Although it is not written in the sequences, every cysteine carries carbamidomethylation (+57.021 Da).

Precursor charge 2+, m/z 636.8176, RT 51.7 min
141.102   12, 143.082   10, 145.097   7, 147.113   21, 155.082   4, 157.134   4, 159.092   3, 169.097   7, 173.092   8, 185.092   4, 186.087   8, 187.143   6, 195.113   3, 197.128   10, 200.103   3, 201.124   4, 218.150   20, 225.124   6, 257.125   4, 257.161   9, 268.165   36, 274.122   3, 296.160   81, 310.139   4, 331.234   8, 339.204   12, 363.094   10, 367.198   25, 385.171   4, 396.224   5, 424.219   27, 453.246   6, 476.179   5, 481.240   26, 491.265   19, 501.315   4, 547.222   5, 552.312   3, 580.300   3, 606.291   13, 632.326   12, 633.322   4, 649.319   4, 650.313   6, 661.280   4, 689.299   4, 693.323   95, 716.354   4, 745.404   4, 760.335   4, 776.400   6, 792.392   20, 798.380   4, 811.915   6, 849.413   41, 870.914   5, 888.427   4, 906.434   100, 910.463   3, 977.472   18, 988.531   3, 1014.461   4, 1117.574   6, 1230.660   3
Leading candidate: [Gln->pyro-Glu]-QLAAGGVSDCLAK
Conf.: 99%
Mods: cyclisation to pyroglutamate on the N-terminus
Chemical formula: C53H89N15O19S
Calculated monoisotopic mass: 1271.6180 Da
Matched intensity: 79%
Backbone bonds with an ion: 11 of 12
Source protein: Plasminogen (Plg, P20918)
Position in protein: 40-52
Precursor neutral mass: 1271.621 Da
Residues whose order the peaks leave open: Q1-L2
Fragment annotation: {"y1+": 147.113, "y2+": 218.150, "y3+": 331.234, "y4+": 491.265, "y5+": 606.291, "y6+": 693.323, "y7+": 792.392, "y8+": 849.413, "y9+": 906.434, "y10+": 977.472, "b2+": 225.124, "b3+": 296.160, "b4+": 367.198, "b5+": 424.219, "b6+": 481.240, "y2-NH3+": 201.124, "y9-H2O+": 888.427, "b8-NH3+": 650.313, "a2+": 197.128, "a3+": 268.165, "a4+": 339.204, "a5+": 396.224, "a6+": 453.246, "internal-AA": 143.082, "internal-AGG": 186.087, "internal-AAG": 200.103, "internal-AAGG": 257.125, "internal-CL": 274.122, "internal-SDC": 363.094, "internal-SDCL": 476.179}

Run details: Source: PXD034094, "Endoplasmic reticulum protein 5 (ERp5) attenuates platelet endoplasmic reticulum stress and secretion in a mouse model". The analysed material came from Mus musculus. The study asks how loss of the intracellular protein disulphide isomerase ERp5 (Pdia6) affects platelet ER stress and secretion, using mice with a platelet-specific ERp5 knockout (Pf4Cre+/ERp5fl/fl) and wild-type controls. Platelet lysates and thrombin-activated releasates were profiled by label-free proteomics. Washed mouse platelets stimulated with thrombin (0.5 U/ml, 5 min); releasate and pellet lysed in SDC, reduced, alkylated, trypsin-digested, StageTip cleanup; nanoLC C18 50 cm, 70 min gradient, Orbitrap DDA top-20 HCD. Experimental condition: genotype: wild type; material: platelet releasate; treatment: thrombin 0.5 U/ml; time: 5 min; sex: male. Cleaved with trypsin. Instrument = Q Exactive HF; fragmentation = HCD.